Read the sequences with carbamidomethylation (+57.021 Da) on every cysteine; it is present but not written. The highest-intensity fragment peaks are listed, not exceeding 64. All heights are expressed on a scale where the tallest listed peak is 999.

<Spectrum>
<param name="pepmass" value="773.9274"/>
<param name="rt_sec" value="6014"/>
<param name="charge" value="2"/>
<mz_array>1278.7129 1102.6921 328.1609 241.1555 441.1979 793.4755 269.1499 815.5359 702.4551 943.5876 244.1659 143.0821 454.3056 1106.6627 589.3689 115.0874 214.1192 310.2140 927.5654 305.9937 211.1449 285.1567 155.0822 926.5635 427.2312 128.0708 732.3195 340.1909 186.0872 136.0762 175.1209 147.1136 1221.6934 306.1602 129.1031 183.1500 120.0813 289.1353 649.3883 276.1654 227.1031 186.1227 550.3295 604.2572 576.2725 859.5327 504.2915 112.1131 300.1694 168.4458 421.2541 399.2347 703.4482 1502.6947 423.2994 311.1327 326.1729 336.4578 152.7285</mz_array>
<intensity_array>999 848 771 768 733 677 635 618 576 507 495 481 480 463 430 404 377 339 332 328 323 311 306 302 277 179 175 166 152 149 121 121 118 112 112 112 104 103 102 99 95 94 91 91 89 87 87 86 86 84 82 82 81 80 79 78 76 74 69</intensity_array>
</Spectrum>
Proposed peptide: [Delta:H(2)C(2)]-IEGDYQLLSLITR
Match confidence: 0.85
Modifications: an acetaldehyde adduct on the N-terminus; Mass error: -0.0 ppm; Matched intensity: 45%; Backbone bonds with an ion: 9 of 12; Protein's organism: Clostridioides difficile
Peak labels:
* 112.1131 = a1
* 136.0762 = imm. Y
* 175.1209 = y1
* 241.1555 = a2
* 269.1499 = b2
* 276.1654 = y2
* 326.1729 = b3
* 441.1979 = b4
* 589.3689 = y5
* 604.2572 = b5
* 702.4551 = y6
* 732.3195 = b6
* 815.5359 = y7
* 926.5635 = y8-NH3
* 927.5654 = y8-NH3 13C
* 943.5876 = y8
* 1106.6627 = y9
* 1221.6934 = y10
* 1278.7129 = y11

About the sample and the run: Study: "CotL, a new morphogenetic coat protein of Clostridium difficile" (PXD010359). Sample from Clostridioides difficile 630. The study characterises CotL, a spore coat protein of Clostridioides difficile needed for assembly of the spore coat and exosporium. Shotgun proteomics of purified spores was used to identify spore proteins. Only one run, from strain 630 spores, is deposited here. Spore protein pellets in 8 M urea/100 mM NH4HCO3, sonicated, reduced (TCEP), alkylated (iodoacetamide), digested with Lys-C then trypsin, C18 desalted; nLC-1000 coupled to Q Exactive HF, DDA. Sample details: strain: 630; material: spores; extract: total spore proteins, urea 8 M. Digestion protease: trypsin. Spectra were acquired by HCD fragmentation; the instrument was Q Exactive HF.